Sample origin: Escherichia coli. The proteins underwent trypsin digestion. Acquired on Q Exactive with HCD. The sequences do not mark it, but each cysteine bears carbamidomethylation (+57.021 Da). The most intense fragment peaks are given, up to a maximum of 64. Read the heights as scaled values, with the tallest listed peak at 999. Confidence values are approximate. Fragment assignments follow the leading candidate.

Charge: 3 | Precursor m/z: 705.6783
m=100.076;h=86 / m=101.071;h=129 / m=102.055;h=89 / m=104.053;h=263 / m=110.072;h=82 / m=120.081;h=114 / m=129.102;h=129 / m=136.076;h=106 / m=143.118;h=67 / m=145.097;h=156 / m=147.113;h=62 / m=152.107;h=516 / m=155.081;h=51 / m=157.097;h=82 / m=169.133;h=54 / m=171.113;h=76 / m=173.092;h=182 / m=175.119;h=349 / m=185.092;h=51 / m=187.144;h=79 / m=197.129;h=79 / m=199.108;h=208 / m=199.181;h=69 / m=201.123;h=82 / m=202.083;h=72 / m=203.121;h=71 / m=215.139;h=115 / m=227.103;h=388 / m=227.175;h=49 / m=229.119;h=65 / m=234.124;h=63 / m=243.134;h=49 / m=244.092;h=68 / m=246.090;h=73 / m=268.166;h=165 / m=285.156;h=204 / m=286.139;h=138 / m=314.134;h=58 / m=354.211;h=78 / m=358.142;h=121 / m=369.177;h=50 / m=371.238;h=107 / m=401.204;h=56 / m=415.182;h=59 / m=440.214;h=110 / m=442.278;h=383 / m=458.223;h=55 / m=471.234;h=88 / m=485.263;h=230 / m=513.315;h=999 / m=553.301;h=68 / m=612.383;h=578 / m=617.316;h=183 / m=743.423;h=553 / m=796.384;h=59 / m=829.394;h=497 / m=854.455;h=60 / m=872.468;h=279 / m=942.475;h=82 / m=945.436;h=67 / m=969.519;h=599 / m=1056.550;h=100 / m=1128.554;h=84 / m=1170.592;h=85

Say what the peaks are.
102.055: imm. E, 104.053: imm. M, 143.118: int. GL-CO, 145.097: a2, 155.081: b2-H2O, 157.097: int. SP-CO, 171.113: int. GL, 173.092: b2, 175.119: y1, 185.092: int. SP, 187.144: int. TI-CO, 197.129: int. TI-H2O, 199.108: int. PE-CO, 201.123: int. ID-CO, 202.083: int. NS, 215.139: int. TI, 227.103: int. PE, 229.119: int. ID, 243.134: int. LE, 244.092: int. EN, 246.090: int. NM, 268.166: b3-H2O, 286.139: int. IDG, 314.134: int. SPE, 354.211: y2-NH3, 358.142: int. PEM, 371.238: y2, 401.204: b4, 415.182: int. DGLE, 440.214: b5-H2O, 442.278: y3, 458.223: b5, 485.263: y8++, 513.315: y4, 553.301: b6-H2O, 612.383: y5, 743.423: y6, 796.384: b8-H2O, 854.455: y7-H2O, 872.468: y7, 945.436: b9, 969.519: y8, 1056.550: y9, 1170.592: y10

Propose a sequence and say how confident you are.
ATIDGLENMNSPEMVAAK[Crotonyl]R
Posterior probability: 99%

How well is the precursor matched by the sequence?
Compared with the calculated m/z (705.6785), the error amounts to -0.3 ppm.

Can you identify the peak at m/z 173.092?
At m/z 173.092: b2, corresponding to the first 2 residues (AT), charge 1+.

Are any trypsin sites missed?
No missed sites.

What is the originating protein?
Small ribosomal subunit protein uS5 (rpsE, P0A7W3), residues 139 to 157.